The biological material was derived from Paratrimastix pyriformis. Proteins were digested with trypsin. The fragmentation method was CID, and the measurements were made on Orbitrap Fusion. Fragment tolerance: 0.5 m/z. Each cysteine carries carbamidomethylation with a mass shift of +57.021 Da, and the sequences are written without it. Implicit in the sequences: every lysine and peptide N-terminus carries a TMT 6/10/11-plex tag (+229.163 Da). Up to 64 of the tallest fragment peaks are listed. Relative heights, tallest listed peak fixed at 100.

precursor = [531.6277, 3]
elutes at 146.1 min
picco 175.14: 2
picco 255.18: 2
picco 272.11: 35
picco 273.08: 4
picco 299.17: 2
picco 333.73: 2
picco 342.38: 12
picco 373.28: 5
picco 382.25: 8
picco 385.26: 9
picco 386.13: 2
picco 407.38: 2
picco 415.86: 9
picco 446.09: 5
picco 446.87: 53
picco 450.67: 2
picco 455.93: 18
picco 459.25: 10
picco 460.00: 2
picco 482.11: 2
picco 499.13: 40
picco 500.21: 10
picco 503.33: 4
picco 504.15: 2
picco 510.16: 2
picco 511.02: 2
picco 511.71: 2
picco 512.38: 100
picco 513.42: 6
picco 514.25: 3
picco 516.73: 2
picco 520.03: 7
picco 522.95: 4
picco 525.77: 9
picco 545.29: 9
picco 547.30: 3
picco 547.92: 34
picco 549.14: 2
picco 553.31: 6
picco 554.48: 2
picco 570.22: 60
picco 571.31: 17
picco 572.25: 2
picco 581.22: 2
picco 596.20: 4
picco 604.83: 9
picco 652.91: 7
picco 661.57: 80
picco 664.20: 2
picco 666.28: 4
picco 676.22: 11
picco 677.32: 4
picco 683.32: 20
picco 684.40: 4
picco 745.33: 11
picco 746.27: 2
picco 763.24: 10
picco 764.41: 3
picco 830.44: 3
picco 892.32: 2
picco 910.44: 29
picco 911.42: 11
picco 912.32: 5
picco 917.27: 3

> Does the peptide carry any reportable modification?
None.

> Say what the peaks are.
512.38 is b7^2+; 661.57 is b10^2+; 570.22 is y5; 446.87 is b6-18^2+; 499.13 is y4; 272.11 is y2; 547.92 is b8^2+; 910.44 is b6; 683.32 is y6; 455.93 is b6^2+; 571.31 is y5 isotope; 342.38 is y6^2+; 676.22 is b4; 745.33 is b5-18; 911.42 is b6 isotope; 500.21 is y4 isotope; 459.25 is y8^2+; 763.24 is b5; 604.83 is b9^2+; 545.29 is b3; 525.77 is prec-18^3+; 415.86 is y7^2+; 385.26 is y3; 382.25 is b5^2+; 553.31 is y5-17; 446.09 is b2; 677.32 is b4 isotope; 684.40 is y6 isotope; 503.33 is b7-18^2+; 830.44 is y7; 764.41 is b5 isotope; 175.14 is y1; 746.27 is b5-18 isotope; 386.13 is y3 isotope; 554.48 is y5-17 isotope

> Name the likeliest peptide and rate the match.
TDVMSFIANLPR 0.99

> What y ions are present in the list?
y1, y2, y3, y4, y5, y6, y7 and y8.